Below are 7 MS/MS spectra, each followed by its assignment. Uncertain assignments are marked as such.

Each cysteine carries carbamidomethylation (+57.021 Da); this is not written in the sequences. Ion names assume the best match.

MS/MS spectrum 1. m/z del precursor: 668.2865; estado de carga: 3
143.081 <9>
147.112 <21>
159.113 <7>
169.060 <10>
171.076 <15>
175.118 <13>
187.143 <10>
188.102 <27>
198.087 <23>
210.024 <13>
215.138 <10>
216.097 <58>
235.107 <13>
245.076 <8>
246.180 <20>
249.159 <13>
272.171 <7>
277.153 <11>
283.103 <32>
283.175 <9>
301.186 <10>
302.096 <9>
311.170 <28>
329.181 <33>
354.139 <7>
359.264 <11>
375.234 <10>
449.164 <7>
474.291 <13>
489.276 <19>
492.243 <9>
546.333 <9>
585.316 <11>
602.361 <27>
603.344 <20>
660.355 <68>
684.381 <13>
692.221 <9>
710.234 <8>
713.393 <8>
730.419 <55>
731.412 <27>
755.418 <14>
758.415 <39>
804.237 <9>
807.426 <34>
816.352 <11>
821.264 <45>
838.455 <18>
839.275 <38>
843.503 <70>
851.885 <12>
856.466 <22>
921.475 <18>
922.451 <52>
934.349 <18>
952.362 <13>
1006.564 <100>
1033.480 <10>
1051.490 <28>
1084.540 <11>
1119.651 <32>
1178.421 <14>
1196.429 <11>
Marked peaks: 660.355 (y6), 922.451 (y8), 821.264 (b8-18), 839.275 (b8), 807.426 (y7), 283.103 (b3-18), 1051.490 (y9), 147.112 (y1), 246.180 (y2), 934.349 (b9-18), 1178.421 (b11-18), 952.362 (b9), 474.291 (y4), 816.352 (y14^2), 359.264 (y3), 585.316 (y5-18), 1196.429 (b11), 169.060 (b2-18), 1033.480 (y9-18), 302.096 (int. GED), 692.221 (b7-18), 710.234 (b7), 354.139 (b4-18), 449.164 (int. EDFG)
Match: EGNANSDEIEDFGEDIVK with a sodium ion in place of a proton (+21.982 Da) (unlocalised)
Assignment confidence: 0.90
Not ruled out: none found

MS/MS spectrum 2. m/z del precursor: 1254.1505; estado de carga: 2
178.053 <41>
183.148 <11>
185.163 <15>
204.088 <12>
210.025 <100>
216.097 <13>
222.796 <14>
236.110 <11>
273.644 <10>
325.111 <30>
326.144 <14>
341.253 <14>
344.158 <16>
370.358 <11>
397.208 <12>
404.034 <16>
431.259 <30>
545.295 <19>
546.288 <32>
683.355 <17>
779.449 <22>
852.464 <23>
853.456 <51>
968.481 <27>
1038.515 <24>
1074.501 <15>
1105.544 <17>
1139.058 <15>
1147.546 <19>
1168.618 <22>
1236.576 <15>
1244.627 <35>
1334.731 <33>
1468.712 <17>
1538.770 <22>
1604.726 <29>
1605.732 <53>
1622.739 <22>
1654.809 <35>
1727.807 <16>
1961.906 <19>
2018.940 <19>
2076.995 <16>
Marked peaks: 853.456 (y8), 1244.627 (parent-17^2), 546.288 (y5), 431.259 (y4), 1038.515 (b10), 1538.770 (b15), 779.449 (b7), 683.355 (y6), 1074.501 (y21-17^2), 341.253 (b3)
Match: KLVFGSFSGDATQSLNGLHN[Deamidated]GNLK at M+2
Assignment confidence: 0.65
Not ruled out: KLVFGSFSGDATQSLNGLHNGNLK at M+3 (0.15); KLVFGSFSGDATQSLN[Deamidated]GLHNGNLK at M+2 (0.05)

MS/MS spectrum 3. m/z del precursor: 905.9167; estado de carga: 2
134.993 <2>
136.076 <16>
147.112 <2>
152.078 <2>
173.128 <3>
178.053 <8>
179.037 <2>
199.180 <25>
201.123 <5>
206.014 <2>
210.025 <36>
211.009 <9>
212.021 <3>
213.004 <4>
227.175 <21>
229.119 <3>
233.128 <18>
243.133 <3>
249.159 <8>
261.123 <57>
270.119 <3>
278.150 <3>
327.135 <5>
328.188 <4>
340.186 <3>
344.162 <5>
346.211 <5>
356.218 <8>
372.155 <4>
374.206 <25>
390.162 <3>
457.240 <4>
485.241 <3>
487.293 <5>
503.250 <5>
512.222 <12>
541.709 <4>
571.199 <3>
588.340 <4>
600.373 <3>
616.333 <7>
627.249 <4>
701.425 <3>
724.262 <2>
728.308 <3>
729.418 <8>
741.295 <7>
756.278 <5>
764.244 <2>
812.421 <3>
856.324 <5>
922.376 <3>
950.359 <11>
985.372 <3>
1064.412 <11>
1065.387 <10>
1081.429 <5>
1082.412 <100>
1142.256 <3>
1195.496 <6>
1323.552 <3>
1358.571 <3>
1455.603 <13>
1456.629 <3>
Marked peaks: 1082.412 (y10), 261.123 (int. PY), 374.206 (int. PYI), 199.180 (a2), 227.175 (b2), 233.128 (int. PY-28), 136.076 (immonium Y), 1455.603 (y13), 512.222 (y5), 1064.412 (y10-18), 1065.387 (y10-17), 729.418 (b6), 356.218 (b3), 616.333 (b5), 741.295 (y7), 1195.496 (y11), 856.324 (y8), 503.250 (int. LEPY), 627.249 (y6), 588.340 (a5), 541.709 (y10^2), 243.133 (int. LE), 571.199 (int. PEDNN[Deamidated]), 270.119 (y2), 728.308 (y13^2), 1358.571 (y12), 340.186 (int. LEP), 701.425 (a6), 985.372 (y9), 724.262 (y7-17)
Match: LLEPYIPEDNN[Deamidated]GQGHN
Assignment confidence: 0.99
Not ruled out: none found

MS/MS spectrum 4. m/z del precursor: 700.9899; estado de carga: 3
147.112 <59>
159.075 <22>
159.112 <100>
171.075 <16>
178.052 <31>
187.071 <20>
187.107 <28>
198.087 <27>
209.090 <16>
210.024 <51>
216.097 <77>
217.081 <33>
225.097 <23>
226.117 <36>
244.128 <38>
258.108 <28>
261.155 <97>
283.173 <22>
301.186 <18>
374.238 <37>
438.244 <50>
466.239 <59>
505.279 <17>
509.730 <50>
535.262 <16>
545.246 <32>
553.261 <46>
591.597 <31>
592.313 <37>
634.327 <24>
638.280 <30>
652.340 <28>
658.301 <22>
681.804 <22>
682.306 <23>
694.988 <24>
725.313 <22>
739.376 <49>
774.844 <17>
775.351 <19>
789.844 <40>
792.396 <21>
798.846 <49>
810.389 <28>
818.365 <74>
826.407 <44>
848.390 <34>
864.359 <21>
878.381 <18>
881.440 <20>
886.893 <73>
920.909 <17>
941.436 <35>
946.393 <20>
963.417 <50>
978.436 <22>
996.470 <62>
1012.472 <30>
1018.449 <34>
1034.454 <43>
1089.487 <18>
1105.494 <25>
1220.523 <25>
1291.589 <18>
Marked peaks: no assignments
Match: no confident match

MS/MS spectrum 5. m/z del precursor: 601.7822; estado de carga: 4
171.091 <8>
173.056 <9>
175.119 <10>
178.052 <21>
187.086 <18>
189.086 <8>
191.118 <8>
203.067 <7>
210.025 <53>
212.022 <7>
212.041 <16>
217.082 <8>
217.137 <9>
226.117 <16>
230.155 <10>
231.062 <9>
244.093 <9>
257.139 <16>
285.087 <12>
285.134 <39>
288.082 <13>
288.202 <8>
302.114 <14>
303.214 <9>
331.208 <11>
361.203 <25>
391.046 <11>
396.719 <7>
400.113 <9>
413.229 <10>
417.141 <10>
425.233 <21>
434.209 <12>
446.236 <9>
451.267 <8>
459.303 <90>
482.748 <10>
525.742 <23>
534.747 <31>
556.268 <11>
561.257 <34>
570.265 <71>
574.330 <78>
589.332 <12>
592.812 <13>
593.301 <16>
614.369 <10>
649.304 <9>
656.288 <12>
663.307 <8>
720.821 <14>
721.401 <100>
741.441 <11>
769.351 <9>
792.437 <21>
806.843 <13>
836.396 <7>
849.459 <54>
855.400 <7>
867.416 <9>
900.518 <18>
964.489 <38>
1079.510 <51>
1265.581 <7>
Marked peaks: 721.401 (y6), 459.303 (y4), 574.330 (y5), 570.265 (b12^2), 849.459 (y8), 1079.510 (y10), 285.134 (b2), 964.489 (y9), 561.257 (b12-18^2), 534.747 (b11^2), 361.203 (y6^2), 525.742 (b11-18^2), 792.437 (y7), 425.233 (y8^2), 226.117 (int. PQ), 257.139 (a2), 720.821 (b14^2), 302.114 (int. WD), 806.843 (b16^2), 288.082 (int. DDG), 434.209 (b8^2), 482.748 (y9^2), 230.155 (y4^2), 413.229 (b3), 417.141 (int. WDD), 867.416 (b8), 231.062 (int. DD), 244.093 (int. DGA), 769.351 (y15^2), 173.056 (int. GN[Deamidated]), 303.214 (y2), 663.307 (b13^2), 396.719 (y7^2), 203.067 (int. DD-28), 1265.581 (y11)
Match: HFKPQGGN[Deamidated]GGSAWDDGAFDGVRK
Assignment confidence: 0.90
Not ruled out: none found

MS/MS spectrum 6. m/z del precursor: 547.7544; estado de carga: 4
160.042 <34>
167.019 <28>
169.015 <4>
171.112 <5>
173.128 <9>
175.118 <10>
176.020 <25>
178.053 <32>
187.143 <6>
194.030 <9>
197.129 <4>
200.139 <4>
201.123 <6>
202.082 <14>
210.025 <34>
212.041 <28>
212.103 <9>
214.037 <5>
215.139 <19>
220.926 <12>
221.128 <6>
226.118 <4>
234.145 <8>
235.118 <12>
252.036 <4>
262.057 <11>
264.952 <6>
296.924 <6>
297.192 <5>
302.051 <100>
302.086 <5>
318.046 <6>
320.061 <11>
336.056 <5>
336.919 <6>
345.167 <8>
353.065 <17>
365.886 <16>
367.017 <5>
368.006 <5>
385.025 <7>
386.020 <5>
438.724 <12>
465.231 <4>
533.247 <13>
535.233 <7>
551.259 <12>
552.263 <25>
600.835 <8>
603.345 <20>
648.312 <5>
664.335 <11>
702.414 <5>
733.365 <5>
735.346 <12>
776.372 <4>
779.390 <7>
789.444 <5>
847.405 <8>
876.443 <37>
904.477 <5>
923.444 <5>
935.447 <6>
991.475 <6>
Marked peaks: 876.443 (y7), 552.263 (y4), 533.247 (b5-18), 438.724 (y7^2), 551.259 (b5), 235.118 (b2), 664.335 (b6), 175.118 (y1), 345.167 (b3-18), 847.405 (b8-18), 779.390 (y6), 535.233 (y4-17), 991.475 (y8), 648.312 (y5-17), 733.365 (b7-18), 465.231 (y3)
Match: HPQSTLSNSNMDPNLSH[Oxidation]HR
Assignment confidence: 0.40
Not ruled out: HPQSTLSNSNMDPNLSHH[Oxidation]R (0.35); something else (0.25)

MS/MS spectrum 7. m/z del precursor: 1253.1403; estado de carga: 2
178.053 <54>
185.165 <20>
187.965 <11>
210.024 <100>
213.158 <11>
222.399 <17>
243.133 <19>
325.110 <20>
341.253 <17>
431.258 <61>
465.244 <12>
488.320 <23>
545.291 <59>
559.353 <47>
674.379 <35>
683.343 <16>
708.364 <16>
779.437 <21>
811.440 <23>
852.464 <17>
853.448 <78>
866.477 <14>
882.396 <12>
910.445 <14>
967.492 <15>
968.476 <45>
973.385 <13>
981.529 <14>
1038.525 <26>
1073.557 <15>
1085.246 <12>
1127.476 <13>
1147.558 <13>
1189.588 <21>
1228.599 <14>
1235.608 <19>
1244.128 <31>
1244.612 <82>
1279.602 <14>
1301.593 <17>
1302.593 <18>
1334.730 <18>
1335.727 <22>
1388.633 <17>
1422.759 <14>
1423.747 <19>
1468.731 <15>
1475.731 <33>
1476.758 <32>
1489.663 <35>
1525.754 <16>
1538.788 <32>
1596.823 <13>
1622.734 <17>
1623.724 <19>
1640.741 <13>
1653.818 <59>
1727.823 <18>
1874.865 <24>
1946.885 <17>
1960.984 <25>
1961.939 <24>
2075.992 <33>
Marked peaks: 1244.612 (parent-17^2), 853.448 (y8), 431.258 (y4), 1538.788 (b15), 1244.128 (parent-18^2), 1038.525 (b10), 488.320 (b4), 779.437 (b7), 341.253 (b3), 683.343 (y6), 967.492 (y9), 866.477 (b8)
Match: KLVFGSFSGDATQSLNGLHN[Deamidated]GNLK
Assignment confidence: 0.85
Not ruled out: something else (0.15)

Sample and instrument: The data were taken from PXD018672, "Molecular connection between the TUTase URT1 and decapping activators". Sample from Arabidopsis thaliana. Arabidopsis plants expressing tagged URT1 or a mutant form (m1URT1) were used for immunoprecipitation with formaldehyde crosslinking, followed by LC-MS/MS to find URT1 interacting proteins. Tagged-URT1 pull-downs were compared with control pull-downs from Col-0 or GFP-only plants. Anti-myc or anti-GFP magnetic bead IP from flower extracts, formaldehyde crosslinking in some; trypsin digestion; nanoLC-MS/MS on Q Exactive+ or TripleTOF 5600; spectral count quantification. Protein cleavage by trypsin.